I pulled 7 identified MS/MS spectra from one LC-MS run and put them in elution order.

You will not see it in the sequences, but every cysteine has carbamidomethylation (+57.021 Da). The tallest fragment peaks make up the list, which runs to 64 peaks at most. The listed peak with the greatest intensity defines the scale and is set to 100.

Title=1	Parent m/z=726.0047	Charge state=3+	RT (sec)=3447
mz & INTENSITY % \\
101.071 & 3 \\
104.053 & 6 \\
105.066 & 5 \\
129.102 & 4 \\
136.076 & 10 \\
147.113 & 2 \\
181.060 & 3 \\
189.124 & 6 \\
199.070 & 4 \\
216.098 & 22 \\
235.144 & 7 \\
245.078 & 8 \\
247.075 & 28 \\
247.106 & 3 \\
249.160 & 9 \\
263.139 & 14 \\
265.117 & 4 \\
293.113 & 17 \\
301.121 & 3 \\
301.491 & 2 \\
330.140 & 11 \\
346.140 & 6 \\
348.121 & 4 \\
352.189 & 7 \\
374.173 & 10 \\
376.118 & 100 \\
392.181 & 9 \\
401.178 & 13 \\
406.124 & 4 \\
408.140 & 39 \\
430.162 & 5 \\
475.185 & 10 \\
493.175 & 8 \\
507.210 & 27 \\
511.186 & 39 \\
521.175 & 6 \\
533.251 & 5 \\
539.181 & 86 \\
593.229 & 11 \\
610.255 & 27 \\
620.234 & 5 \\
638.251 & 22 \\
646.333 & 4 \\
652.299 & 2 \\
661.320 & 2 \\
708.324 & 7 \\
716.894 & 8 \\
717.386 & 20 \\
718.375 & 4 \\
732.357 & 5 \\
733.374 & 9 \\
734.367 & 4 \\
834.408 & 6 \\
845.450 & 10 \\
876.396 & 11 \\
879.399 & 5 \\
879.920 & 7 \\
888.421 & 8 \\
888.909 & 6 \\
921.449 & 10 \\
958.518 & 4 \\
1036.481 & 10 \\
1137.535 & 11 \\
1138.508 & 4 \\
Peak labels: 147.113 -> y1, 533.251 -> y4, 646.333 -> y5, 733.374 -> y6, 834.408 -> y7, 921.449 -> y8, 1036.481 -> y9, 1137.535 -> y10, 888.421 -> y17++, 216.098 -> b2, 330.140 -> b3, 401.178 -> b4, 129.102 -> y1-H2O, 879.399 -> y17-H2O++, 879.920 -> y17-NH3++, 199.070 -> b2-NH3, 652.299 -> b7-H2O, 101.071 -> immonium Q
Candidate sequences:
1. SQNAPTAGPSQTDSTSLEQEK	firm, 99%
Protein's organism: Gallus gallus

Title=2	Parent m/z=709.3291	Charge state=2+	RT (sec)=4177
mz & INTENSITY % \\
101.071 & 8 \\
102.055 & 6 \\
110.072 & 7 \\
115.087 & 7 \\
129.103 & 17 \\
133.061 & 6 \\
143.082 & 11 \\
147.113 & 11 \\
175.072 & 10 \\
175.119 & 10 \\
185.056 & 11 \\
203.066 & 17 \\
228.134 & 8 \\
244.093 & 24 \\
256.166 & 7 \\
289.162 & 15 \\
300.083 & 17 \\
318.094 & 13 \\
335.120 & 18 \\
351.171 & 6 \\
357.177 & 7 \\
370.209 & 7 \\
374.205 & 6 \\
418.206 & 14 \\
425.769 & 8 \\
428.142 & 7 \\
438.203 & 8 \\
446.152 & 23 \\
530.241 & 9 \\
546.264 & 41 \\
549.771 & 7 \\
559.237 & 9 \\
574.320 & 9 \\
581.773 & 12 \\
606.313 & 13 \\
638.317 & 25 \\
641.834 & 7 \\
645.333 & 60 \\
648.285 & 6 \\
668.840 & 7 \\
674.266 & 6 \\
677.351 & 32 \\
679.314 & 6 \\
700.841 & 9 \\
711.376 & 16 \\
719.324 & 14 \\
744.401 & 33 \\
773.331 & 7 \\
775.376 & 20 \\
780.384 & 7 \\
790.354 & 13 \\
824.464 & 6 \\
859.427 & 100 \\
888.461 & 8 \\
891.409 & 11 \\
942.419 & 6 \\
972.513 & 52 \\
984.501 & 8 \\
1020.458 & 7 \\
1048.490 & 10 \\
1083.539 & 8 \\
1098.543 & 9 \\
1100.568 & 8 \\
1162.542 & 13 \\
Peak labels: 175.119 -> y1, 289.162 -> y2, 418.206 -> y3, 546.264 -> y4, 645.333 -> y5, 744.401 -> y6, 859.427 -> y7, 972.513 -> y8, 1100.568 -> y9, 203.066 -> b2, 318.094 -> b3, 446.152 -> b4, 559.237 -> b5, 674.266 -> b6, 773.331 -> b7, 1083.539 -> y9-NH3, 185.056 -> b2-H2O, 300.083 -> b3-H2O, 428.142 -> b4-H2O, 175.072 -> a2, 228.134 -> int(VQ), 244.093 -> int(DQ), 357.177 -> int(DQL), 101.071 -> immonium Q, 102.055 -> immonium E
Candidate sequences:
1. DSDQLDVVQENR	firm, 99%
Protein's organism: Gallus gallus

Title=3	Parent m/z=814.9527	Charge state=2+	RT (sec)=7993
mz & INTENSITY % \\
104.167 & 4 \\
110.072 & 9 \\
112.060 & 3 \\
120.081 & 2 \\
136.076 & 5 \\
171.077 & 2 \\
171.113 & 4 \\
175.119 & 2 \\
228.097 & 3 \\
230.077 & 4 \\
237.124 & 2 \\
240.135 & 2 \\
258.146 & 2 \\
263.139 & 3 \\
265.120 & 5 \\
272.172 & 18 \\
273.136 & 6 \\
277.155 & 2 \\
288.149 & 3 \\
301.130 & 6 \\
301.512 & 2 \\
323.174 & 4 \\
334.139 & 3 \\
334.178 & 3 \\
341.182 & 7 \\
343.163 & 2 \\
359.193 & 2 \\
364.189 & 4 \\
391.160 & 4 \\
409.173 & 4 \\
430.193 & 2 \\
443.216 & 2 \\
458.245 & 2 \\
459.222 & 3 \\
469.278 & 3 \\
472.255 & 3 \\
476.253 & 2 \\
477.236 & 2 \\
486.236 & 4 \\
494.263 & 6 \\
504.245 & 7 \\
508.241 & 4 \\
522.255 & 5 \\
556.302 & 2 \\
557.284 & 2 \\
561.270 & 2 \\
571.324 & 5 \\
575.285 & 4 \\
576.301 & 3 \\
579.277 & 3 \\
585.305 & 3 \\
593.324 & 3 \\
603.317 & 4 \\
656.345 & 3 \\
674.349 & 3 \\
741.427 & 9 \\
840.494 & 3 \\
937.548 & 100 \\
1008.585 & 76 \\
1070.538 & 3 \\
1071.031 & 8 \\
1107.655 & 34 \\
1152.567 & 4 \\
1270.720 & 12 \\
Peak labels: 175.119 -> y1, 272.172 -> y2, 472.255 -> y4, 571.324 -> y5, 741.427 -> y7, 840.494 -> y8, 937.548 -> y9, 469.278 -> y9++, 1008.585 -> y10, 1107.655 -> y11, 1270.720 -> y12, 171.113 -> b2, 258.146 -> b3, 359.193 -> b4, 522.255 -> b5, 240.135 -> b3-H2O, 341.182 -> b4-H2O, 504.245 -> b5-H2O, 603.317 -> b6-H2O, 674.349 -> b7-H2O, 494.263 -> a5, 237.124 -> int(TY-CO), 263.139 -> int(YV), 265.120 -> int(TY), 334.178 -> int(YVA), 364.189 -> int(TYV), 409.173 -> int(GSTY), 136.076 -> immonium Y
Candidate sequences:
1. LGSTYVAPVGLVAEPR	firm, 99%

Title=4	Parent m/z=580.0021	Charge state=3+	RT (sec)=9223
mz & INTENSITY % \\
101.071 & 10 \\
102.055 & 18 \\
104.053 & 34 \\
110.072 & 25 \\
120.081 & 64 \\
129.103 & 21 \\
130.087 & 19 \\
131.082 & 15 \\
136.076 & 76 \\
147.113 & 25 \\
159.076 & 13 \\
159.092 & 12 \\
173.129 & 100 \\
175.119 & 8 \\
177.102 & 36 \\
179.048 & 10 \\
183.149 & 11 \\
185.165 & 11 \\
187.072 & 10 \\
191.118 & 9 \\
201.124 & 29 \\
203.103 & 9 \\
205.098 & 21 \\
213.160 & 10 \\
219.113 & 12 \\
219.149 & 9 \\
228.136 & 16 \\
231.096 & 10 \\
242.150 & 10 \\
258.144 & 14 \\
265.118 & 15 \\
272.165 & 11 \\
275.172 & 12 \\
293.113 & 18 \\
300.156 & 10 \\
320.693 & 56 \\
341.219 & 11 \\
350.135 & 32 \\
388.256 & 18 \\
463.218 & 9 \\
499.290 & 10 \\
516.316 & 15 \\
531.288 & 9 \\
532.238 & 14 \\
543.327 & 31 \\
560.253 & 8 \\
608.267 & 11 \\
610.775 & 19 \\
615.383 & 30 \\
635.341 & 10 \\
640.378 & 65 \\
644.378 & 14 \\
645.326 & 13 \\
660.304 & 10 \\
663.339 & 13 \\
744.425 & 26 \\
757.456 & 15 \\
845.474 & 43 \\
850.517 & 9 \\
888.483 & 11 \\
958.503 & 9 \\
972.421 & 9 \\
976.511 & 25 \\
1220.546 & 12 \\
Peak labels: 175.119 -> y1, 543.327 -> y5, 272.165 -> y5++, 640.378 -> y6, 320.693 -> y6++, 850.517 -> y8, 213.160 -> b2, 888.483 -> b8, 185.165 -> a2, 341.219 -> int(LVQ), 350.135 -> int(GYE), 101.071 -> immonium Q, 102.055 -> immonium E, 136.076 -> immonium Y
Candidate sequences:
1. VLVQVGYEPLPPTLGR	good, 90%
Protein's organism: Gallus gallus
Likely co-fragmented peptide: SLYEGLVMTEVQIQK (3+), giving 147.113 -> y1, 201.124 -> b2, 275.172 -> y2, 388.256 -> y3, 516.316 -> y4, 615.383 -> y5, 663.339 -> b6, 744.425 -> y6, 845.474 -> y7, 976.511 -> y8

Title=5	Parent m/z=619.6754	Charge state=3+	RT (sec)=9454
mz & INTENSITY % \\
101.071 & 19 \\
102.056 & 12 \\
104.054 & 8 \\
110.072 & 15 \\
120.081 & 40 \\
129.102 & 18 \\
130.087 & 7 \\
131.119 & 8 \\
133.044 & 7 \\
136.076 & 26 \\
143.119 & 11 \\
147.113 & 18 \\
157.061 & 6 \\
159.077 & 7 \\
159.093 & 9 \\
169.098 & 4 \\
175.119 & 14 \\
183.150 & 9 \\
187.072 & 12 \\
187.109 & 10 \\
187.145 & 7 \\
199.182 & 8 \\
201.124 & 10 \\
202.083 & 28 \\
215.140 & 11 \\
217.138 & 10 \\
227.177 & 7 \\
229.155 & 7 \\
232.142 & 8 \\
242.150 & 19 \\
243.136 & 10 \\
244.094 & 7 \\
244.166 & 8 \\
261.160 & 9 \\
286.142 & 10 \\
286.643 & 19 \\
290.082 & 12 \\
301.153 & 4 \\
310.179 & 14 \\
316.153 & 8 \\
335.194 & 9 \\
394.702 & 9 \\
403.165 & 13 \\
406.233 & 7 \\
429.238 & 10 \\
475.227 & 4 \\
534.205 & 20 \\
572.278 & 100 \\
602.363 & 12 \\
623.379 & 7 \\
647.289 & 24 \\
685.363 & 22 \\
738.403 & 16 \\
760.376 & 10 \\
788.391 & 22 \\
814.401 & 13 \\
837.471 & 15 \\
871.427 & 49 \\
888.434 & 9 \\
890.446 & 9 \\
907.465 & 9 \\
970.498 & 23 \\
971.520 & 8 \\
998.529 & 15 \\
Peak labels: 147.113 -> y1, 310.179 -> y2, 623.379 -> y5, 738.403 -> y6, 837.471 -> y7, 202.083 -> b2, 301.153 -> b3, 907.465 -> b8, 129.102 -> y1-H2O, 130.087 -> y1-NH3, 406.233 -> y3-NH3, 890.446 -> b8-NH3, 101.071 -> immonium Q, 110.072 -> immonium H, 136.076 -> immonium Y
Candidate sequences:
1. SNVIQHDLLVDSLIYK	firm, 99%
Protein's organism: Gallus gallus
Likely co-fragmented peptide: MLCEILQVGELPNEGR (3+), giving 175.119 -> y1, 232.142 -> y2, 475.227 -> y4, 534.205 -> b4, 572.278 -> y5, 647.289 -> b5, 685.363 -> y6, 760.376 -> b6, 871.427 -> y8, 888.434 -> b7, 970.498 -> y9

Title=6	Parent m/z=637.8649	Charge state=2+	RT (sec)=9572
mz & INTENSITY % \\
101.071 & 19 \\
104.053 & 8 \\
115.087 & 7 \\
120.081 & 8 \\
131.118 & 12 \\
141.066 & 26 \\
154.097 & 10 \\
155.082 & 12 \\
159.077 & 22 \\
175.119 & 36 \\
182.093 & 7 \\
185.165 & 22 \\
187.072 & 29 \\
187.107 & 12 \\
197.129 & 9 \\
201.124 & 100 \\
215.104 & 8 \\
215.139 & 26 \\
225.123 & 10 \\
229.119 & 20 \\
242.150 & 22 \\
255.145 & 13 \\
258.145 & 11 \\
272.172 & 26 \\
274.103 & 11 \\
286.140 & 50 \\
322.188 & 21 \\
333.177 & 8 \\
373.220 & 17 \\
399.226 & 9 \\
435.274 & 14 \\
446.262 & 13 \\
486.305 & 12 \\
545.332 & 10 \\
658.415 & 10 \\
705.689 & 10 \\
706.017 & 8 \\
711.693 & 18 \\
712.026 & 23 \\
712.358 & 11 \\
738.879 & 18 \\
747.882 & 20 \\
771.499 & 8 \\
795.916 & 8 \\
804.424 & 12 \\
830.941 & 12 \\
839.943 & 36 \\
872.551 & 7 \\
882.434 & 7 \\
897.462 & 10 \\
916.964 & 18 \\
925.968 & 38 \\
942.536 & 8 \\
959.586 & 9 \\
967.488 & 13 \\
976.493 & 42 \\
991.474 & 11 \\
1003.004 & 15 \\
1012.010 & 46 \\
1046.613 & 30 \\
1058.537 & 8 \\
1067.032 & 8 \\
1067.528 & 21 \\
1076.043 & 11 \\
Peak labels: 333.177 -> y3, 446.262 -> y4, 545.332 -> y5, 658.415 -> y6, 771.499 -> y7, 872.551 -> y8, 959.586 -> y9, 1046.613 -> y10, 229.119 -> b2, 201.124 -> a2
Candidate sequences:
1. DISSTLIVLADK	firm, 99%

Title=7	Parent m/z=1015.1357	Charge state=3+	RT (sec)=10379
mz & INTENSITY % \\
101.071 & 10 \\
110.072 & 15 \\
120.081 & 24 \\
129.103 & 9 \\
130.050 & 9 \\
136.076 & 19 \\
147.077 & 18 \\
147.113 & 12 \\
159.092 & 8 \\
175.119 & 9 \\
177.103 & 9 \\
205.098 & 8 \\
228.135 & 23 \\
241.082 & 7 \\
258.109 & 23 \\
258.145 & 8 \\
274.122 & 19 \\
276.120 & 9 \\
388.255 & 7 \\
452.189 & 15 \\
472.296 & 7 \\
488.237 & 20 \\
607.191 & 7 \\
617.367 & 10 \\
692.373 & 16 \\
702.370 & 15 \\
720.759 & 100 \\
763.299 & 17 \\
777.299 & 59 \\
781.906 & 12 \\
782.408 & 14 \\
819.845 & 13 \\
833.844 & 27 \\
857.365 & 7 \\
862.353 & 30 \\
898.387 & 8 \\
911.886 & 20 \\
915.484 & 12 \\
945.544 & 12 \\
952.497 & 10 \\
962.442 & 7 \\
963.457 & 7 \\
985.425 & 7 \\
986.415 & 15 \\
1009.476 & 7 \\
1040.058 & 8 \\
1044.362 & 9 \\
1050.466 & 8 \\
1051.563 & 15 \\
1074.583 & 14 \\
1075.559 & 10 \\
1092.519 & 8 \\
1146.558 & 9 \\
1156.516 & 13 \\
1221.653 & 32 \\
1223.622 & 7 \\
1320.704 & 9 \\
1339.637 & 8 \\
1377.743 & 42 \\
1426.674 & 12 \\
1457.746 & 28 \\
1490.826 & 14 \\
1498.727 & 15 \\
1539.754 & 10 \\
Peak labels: 147.113 -> y1, 388.255 -> y3, 617.367 -> y5, 945.544 -> y8, 1074.583 -> y9, 1221.653 -> y10, 1320.704 -> y11, 1377.743 -> y12, 1490.826 -> y13, 228.135 -> b2, 1044.362 -> b9, 720.759 -> b13++, 777.299 -> b14++, 833.844 -> b15++, 862.353 -> b16++, 911.886 -> b17++, 985.425 -> b18++, 129.103 -> y1-H2O, 258.145 -> y2-NH3, 1009.476 -> precursor-NH3+++, 101.071 -> immonium Q, 110.072 -> immonium H, 120.081 -> immonium F
Candidate sequences:
1. VQCSDHDSDGSHDLIGVFETNLTQLQK	good, 90%
Protein's organism: Gallus gallus

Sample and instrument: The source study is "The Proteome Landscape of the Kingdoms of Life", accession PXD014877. A survey of the proteomes of about 100 taxonomically diverse organisms from all kingdoms of life (bacteria, archaea, protists, fungi, plants, animals), measured with one standardized workflow using a microstructured chromatography column. Eukaryotic digests were split into 8 high-pH reversed-phase fractions, while prokaryotes were measured as single runs. The data are used to compare proteome composition across species and to train peptide property prediction. Proteins were subjected to digestion with trypsin. Which instrument and fragmentation? Q Exactive and HCD.